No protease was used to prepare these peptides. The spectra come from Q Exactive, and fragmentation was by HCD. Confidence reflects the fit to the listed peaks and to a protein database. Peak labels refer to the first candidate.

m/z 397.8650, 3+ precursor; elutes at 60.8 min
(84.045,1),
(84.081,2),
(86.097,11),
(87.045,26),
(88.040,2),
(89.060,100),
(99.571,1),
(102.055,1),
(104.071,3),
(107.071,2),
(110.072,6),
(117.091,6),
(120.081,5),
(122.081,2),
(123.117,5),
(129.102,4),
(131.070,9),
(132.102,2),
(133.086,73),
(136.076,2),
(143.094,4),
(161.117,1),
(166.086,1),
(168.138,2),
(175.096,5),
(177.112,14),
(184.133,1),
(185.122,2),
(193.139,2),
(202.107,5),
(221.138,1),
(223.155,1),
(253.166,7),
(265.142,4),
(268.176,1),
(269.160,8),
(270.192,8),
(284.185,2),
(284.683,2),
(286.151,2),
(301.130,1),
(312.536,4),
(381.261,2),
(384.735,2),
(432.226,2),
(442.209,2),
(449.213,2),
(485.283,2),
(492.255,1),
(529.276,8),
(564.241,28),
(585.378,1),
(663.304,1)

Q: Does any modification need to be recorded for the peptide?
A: The answer is no.

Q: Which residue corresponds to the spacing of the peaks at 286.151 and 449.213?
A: Gap 163.062: tyrosine (Y), residue mass 163.063.

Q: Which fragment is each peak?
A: 132.102 [y1 +I], 269.160 [y2 +H], 432.226 [y3 +Y], 529.276 [y4 +P], 265.142 [y4++], 286.151 [b2 +RE], 449.213 [b3 +Y], 564.241 [b4 +D], 663.304 [b5 +V], 84.045 [imm(E-H2O)], 86.097 [imm(L/I)], 88.040 [imm(D)], 102.055 [imm(E)], 110.072 [imm(H)], 136.076 [imm(Y)]

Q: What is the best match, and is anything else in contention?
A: REYDVPYHI
Certainty: 99%

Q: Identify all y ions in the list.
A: y1, y2, y3 and y4.

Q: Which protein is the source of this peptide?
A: DNA polymerase epsilon catalytic subunit A (POLE, Q07864), residues 222 to 230.

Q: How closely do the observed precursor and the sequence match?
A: The calculated value is m/z 397.8646, and the resulting error is +1.0 ppm.